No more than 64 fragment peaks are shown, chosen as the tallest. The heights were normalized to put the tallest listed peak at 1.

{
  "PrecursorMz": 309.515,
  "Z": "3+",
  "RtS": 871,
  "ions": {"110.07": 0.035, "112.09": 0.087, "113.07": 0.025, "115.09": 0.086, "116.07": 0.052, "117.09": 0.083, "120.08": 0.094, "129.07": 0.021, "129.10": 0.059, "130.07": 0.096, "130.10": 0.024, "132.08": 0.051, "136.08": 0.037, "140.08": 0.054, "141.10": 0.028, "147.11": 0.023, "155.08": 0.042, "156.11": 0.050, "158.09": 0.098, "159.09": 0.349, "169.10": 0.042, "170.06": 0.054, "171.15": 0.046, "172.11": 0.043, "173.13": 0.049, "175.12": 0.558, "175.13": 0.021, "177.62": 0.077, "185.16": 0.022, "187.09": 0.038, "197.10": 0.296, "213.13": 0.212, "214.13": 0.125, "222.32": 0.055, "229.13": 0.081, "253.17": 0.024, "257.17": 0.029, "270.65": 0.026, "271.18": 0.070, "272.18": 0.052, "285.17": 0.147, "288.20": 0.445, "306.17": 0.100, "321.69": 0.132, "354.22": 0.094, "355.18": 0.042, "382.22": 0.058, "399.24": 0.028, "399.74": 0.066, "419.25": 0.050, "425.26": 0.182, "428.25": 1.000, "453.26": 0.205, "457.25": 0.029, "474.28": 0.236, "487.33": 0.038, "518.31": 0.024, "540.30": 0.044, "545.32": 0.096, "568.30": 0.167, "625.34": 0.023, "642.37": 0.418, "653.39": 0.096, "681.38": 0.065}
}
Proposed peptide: AGRPAWIR
Posterior probability: 0.99
Modifications: none | Formula: C42H67N15O9 | Calculated mass: 925.5246 Da | Matched intensity: 66% | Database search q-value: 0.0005 | Precursor neutral mass: 925.523 Da | Order taken from the database: none
Peak assignments: 175.12 y1 +R; 288.20 y2 +I; 474.28 y3 +W; 545.32 y4 +A; 642.37 y5 +P; 321.69 y5++; 399.74 y6++ +R; 428.25 y7++ +G; 129.07 b2 +AG; 285.17 b3 +R; 382.22 b4 +P; 453.26 b5 +A; 158.09 y1-NH3; 271.18 y2-NH3; 457.25 y3-NH3; 229.13 y3-NH3++; 625.34 y5-NH3; 257.17 a3; 354.22 a4; 425.26 a5; 141.10 int PA-CO; 169.10 int PA; 214.13 int GR; 355.18 int PAW; 112.09 imm R-NH3; 159.09 imm W

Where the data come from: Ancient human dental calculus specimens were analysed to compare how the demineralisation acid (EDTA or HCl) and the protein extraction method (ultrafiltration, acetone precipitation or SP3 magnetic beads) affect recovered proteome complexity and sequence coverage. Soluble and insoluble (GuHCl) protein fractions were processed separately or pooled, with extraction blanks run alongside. The sample: organism: Homo sapiens; material: ancient dental calculus; protein fraction: insoluble (GuHCl). Digestion protease: trypsin.